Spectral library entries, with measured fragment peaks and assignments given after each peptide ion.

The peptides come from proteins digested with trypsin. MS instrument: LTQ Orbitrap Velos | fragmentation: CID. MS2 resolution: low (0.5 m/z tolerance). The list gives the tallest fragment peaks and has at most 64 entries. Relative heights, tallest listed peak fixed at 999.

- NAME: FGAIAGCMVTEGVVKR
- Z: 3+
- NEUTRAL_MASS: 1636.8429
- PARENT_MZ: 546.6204
peak_mz | Rel. Int. | Annotation
176.98 | 11 | 
205.02 | 50 | b2
231.07 | 12 | 
276.05 | 108 | b3
277.03 | 10 | 
347.17 | 20 | 
361.14 | 72 | a4
362.18 | 12 | 
389.12 | 46 | b4
415.18 | 12 | 
432.19 | 32 | a5
454.86 | 10 | 
460.15 | 41 | b5
461.22 | 10 | b5 isotope
478.65 | 11 | 
488.97 | 16 | 
528.25 | 20 | 
529.17 | 16 | 
536.82 | 17 | 
558.28 | 11 | 
561.37 | 18 | 
589.86 | 427 | y11++
590.67 | 19 | 
611.96 | 19 | 
625.39 | 999 | y12++
626.18 | 46 | 
676.40 | 32 | 
681.95 | 368 | y13++
682.74 | 26 | 
717.46 | 355 | y14++
718.21 | 28 | 
732.85 | 56 | 
745.99 | 245 | y15++
750.98 | 10 | 
Match probability: 0.99